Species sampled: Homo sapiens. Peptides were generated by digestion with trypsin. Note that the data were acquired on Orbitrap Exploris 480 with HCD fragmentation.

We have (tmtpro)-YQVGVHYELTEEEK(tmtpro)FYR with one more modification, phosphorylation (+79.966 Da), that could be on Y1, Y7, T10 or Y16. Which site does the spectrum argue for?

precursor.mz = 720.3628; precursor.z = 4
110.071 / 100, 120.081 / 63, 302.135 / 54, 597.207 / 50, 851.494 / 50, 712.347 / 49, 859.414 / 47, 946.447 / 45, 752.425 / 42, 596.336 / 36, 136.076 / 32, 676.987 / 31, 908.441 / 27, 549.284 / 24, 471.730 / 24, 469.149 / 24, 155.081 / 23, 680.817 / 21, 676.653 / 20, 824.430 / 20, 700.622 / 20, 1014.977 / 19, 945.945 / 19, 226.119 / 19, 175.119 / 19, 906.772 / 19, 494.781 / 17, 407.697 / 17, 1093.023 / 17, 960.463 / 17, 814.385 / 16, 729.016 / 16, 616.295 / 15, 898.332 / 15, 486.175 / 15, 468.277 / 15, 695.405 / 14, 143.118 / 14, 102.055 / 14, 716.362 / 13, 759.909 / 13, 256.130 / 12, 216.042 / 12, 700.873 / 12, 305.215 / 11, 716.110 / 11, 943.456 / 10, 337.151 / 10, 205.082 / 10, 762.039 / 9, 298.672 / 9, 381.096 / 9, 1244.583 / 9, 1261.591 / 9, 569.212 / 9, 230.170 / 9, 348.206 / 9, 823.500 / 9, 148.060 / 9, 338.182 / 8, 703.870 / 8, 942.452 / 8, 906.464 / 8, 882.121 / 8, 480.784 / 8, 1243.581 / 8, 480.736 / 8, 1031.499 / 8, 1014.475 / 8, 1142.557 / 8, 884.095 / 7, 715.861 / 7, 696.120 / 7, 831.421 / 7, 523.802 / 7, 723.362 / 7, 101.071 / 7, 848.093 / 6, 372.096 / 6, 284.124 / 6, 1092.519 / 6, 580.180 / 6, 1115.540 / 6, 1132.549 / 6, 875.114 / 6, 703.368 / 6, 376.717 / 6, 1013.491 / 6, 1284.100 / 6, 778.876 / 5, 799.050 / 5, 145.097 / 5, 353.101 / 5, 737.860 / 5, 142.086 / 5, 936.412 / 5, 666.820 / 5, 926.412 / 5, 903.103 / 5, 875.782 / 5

Agreement with b7++ at 616.295, b8++ at 680.817 and y10++ at 824.430 is found for Y7 but not for T10. Agreement with b2 at 596.336, b4 at 752.425 and b5 at 851.494 is found for Y7 but not for Y1. Y7 accounts for b7++ at 616.295, b8++ at 680.817 and y10++ at 824.430, which Y16 cannot do. The modification is on Y7: (tmtpro)-YQVGVHY(ph)ELTEEEK(tmtpro)FYR.

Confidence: 99%
Peak identities:
101.071 imm. Q
102.055 imm. E
110.071 imm. H
120.081 imm. F
136.076 imm. Y
175.119 y1
216.042 imm. Y(ph)
305.215 tag ion
338.182 y2
468.277 b1
494.781 b6++
523.802 y5++
596.336 b2
616.295 b7++
676.653 y12+++
676.987 y12+++ isotope
680.817 b8++
695.405 b3
703.368 y8++
703.870 y8++ isotope
715.861 precursor-H2O++++
716.110 precursor-NH3++++
716.362 precursor-NH3++++ isotope
752.425 b4
759.909 y9++
778.876 b10-H2O++
823.500 a5
824.430 y10++
851.494 b5
945.945 y11++
1014.475 y12++
1092.519 y14++